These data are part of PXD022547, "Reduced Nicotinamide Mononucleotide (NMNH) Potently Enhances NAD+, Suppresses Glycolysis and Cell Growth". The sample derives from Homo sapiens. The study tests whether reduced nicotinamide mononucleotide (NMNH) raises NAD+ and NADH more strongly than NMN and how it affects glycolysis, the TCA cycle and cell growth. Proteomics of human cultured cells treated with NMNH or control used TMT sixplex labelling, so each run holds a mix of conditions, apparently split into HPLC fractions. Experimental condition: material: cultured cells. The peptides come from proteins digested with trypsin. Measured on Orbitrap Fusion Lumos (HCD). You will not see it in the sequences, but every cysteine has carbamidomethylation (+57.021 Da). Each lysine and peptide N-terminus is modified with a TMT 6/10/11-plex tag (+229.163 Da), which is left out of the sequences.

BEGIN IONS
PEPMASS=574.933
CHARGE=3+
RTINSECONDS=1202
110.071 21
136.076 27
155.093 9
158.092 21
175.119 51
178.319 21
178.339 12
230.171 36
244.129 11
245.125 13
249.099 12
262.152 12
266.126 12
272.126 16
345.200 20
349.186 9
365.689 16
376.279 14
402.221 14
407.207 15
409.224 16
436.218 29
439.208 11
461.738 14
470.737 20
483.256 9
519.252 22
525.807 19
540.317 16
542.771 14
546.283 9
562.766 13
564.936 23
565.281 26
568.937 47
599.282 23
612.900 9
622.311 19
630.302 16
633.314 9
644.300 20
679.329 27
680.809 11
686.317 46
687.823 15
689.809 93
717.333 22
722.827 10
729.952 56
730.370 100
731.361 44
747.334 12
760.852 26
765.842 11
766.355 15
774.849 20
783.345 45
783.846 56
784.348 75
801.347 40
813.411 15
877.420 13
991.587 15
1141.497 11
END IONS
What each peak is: y1+ +R 175.119; y2+ +S 262.152; y3+ +S 349.186; y4+ +S 436.218; y5+ +Y 599.282; y6+ +S 686.317; y7+ +D 801.347; y13++ 689.809; b1+ +D 345.200; b2+ +G 402.221; b3+ +Y 565.281; b4+ +G 622.311; b5+ +G 679.329; b6+ +S 766.355; b7++ +R 461.738; b8++ +D 519.252; b9++ +S 562.766; b10++ +Y 644.300; b11++ +S 687.823; b13++ +SS 774.849; y1-NH3+ 158.092; y2-NH3+ 245.125; y11-NH3+ 1141.497; y13-H2O++ 680.809; b12-NH3++ 722.827; b13-H2O++ 765.842; parent-H2O+++ 568.937; imm. Y 136.076; tag ion 230.171
What it could be:
- DGYGGSRDSYSSSR, 99%
Modified residues: only the fixed ones
Monoisotopic mass: 1721.7808 Da
Bond coverage: 13 of 13